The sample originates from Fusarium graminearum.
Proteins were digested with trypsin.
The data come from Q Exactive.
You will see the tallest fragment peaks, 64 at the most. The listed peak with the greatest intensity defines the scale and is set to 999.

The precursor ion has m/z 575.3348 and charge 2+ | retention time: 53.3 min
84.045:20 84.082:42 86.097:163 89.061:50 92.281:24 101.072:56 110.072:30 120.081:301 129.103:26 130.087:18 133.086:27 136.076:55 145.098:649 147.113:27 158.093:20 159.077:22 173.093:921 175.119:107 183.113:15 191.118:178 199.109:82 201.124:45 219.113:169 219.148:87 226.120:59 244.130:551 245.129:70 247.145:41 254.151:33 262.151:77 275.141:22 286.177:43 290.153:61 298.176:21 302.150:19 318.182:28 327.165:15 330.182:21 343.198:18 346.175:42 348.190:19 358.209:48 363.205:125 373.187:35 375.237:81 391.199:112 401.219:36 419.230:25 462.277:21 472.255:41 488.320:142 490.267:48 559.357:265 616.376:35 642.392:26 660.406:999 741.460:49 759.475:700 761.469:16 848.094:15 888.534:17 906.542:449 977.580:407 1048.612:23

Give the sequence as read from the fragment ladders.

With m/z 575.3348 and charge 2+, the precursor has a neutral mass of 1148.655 Da.

The y ions, taken from the C-terminus, build up from water plus a proton (19.018):
y1 175.119: +156.101 = R
y2 262.151: +87.032 = S
y3 375.237: +113.086 = L/I
y4 488.320: +113.083 = L/I
y5 559.357: +71.037 = A
y6 660.406: +101.049 = T
y7 759.475: +99.069 = V
y8 906.542: +147.067 = F
y9 977.580: +71.038 = A
y10 1048.612: +71.032 = A
From the last y ion up to MH+: 101.05 = T

For the b series, read from the N-terminus and start from a proton (1.007):
b2 173.093: +172.086 = a gap that could be A + T
b3 244.130: +71.037 = A
b4 391.199: +147.069 = F
b5 490.267: +99.068 = V

Answer: the peptide is TAAFVTAILSR, with calculated mass 1148.655 Da. The steps do not tell L from I, so the letters chosen there are not shown by the ladders.

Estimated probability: 99%
Ion assignments:
175.119  y1
262.151  y2
375.237  y3
488.320  y4
559.357  y5
660.406  y6
759.475  y7
906.542  y8
977.580  y9
1048.612  y10
173.093  b2
244.130  b3
391.199  b4
490.267  b5
158.093  y1-NH3
358.209  y3-NH3
642.392  y6-H2O
741.460  y7-H2O
226.120  b3-H2O
373.187  b4-H2O
472.255  b5-H2O
145.098  a2
363.205  a4
183.113  internal-VT-H2O
191.118  internal-AF-CO
201.124  internal-VT
219.113  internal-AF
219.148  internal-FV-CO
247.145  internal-FV
286.177  internal-TAI
290.153  internal-AAF
318.182  internal-AFV
330.182  internal-FVT-H2O
348.190  internal-FVT
419.230  internal-AFVT
86.097  imm(L/I)
120.081  imm(F)